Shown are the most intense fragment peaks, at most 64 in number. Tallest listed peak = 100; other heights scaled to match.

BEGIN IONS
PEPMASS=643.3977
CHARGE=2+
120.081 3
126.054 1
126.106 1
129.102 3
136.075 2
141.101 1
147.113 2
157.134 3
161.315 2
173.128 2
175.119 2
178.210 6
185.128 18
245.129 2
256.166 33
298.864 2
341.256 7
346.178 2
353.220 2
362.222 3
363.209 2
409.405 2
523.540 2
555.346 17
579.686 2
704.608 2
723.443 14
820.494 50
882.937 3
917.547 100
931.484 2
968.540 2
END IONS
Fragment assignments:
y1 147.113
y5 555.346
y7 723.443
y7^2 362.222
y8 820.494
y9 917.547
b2 185.128
b3 256.166
y1-H2O 129.102
y7-H2O^2 353.220
a2 157.134
Proposed sequence: LAALPPPAPPTIK
Reliability: 0.99
Formula: C62H104N14O15; Theoretical neutral mass: 1284.7806 Da; Precursor error: +0.2 ppm; Source protein: Uncharacterized protein LOC113499219 isoform X1 (LOC113499219, A0A7E5W465); Protein positions: 1849-1861; Precursor neutral mass: 1284.781 Da

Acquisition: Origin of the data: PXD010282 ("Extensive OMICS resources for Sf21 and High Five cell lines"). The study covers Spodoptera frugiperda and Trichoplusia ni. Experimental condition: strain: High Five; material: cells; extract: tryptic peptides, high pH reversed-phase prefractionated; method: MaxQuant Andromeda peak list, HCD FTMS. Digest: trypsin. Fragments with a clear isotope pattern were recalculated as singly charged ions.